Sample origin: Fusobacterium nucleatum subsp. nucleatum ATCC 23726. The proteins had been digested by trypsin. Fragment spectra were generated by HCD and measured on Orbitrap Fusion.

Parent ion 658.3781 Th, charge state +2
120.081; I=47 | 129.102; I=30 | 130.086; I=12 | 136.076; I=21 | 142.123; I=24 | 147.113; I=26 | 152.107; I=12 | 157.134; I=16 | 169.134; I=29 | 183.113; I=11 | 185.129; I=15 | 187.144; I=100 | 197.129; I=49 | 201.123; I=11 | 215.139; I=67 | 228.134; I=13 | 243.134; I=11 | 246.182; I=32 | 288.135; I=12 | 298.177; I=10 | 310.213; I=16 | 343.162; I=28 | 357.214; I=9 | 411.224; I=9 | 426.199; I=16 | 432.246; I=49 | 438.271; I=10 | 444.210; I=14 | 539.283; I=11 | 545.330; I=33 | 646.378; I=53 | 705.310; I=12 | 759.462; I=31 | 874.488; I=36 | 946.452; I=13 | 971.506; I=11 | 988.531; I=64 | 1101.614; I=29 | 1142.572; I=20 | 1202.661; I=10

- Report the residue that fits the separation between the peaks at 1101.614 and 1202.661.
  The distance between the peaks is 101.047, which fits the residue mass of threonine (T), 101.048.

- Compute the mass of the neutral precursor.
  1314.742 Da, obtained as 2 × (m/z − 1.00728).

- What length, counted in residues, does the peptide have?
  The peptide has 12 residues.

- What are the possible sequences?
  LTLNDLTLGEVK, 0.99

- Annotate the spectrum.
  129.102 [y1-H2O], 130.086 [y1-NH3], 147.113 [y1], 187.144 [a2], 197.129 [b2-H2O], 215.139 [b2], 228.134 [int LN], 246.182 [y2], 310.213 [b3-H2O], 343.162 [int LND], 357.214 [y3-H2O], 432.246 [y4], 444.210 [int TLND], 539.283 [b5-H2O], 545.330 [y5], 646.378 [y6], 759.462 [y7], 874.488 [y8], 971.506 [y9-NH3], 988.531 [y9], 1101.614 [y10], 1202.661 [y11]

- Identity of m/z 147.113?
  Peak m/z 147.113 -> y1: the last residue (K), charge 1+.

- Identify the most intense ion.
  m/z 187.144 is due to a2, that is, the first 2 residues (LT), charge 1+, minus CO.

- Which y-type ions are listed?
  y1, y2, y4, y5, y6, y7, y8, y9, y10 and y11.